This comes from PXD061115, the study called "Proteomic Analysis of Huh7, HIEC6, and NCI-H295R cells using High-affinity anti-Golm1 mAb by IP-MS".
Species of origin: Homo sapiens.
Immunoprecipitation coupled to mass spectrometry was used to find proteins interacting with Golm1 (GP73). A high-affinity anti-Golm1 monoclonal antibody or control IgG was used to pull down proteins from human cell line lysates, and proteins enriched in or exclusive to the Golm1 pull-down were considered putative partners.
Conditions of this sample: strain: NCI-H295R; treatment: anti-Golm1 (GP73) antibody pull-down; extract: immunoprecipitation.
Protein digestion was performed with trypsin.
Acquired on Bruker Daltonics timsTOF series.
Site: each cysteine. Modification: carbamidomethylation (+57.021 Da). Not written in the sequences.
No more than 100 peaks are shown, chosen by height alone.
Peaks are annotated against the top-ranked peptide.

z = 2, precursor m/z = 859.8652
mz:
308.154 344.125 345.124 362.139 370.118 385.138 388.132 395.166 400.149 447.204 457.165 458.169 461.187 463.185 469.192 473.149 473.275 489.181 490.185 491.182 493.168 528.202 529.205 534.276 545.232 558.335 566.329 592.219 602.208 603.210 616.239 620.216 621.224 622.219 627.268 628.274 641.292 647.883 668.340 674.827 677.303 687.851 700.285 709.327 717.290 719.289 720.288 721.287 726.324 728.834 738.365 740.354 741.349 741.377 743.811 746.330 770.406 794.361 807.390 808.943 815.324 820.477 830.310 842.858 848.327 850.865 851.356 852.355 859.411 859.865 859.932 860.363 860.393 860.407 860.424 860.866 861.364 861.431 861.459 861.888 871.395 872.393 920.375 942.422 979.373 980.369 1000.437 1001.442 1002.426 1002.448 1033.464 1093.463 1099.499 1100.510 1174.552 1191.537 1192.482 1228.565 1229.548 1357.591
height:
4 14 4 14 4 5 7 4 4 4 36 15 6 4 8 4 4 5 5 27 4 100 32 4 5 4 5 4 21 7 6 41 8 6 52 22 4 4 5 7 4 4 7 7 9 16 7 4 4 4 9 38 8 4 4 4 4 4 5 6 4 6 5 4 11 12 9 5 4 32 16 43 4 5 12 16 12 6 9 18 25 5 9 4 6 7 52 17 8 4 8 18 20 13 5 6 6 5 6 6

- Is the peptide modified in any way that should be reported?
  No, there is none to report.

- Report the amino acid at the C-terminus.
  D (aspartate).

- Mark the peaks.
  400.15: y3
457.17: y4
528.20: y5
627.27: y6
740.35: y7
871.40: y8
1000.44: y9
1099.50: y10
1228.57: y11
1357.59: y12
743.81: y13 2+
794.36: y14 2+
362.14: b3
491.18: b4
620.22: b5
719.29: b6
848.33: b7
979.37: b8
1191.54: b10
728.83: b13 2+
344.13: b3-H2O
602.21: b5-H2O
830.31: b7-H2O
463.19: a4
850.87: precursor-H2O 2+
851.36: precursor-NH3 2+
859.87: precursor 2+
388.13: int. EEE
395.17: int. AGHE
489.18: int. TEEE
458.17: y4 isotope
529.21: y5 isotope
603.21: b5-H2O isotope
621.22: b5 isotope
628.27: y6 isotope
720.29: b6 isotope
721.29: b6 2nd isotope
860.36: precursor 2+ isotope
872.39: y8 isotope
980.37: b8 isotope
1001.44: y9 isotope
1002.45: y9 2nd isotope
1100.51: y10 isotope

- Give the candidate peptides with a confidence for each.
  MTEEEVEMLVAGHED
Certainty: 99%
Could also be: nothing close

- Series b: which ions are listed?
  b3, b4, b5, b6, b7, b8, b10 and b13.

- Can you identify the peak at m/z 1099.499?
  At m/z 1099.499 the ion is y10, which denotes the last 10 residues (VEMLVAGHED), charge 1+.

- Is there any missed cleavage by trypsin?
  No.

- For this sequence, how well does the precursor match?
  The computed m/z is 859.8660; the error is therefore -1.0 ppm.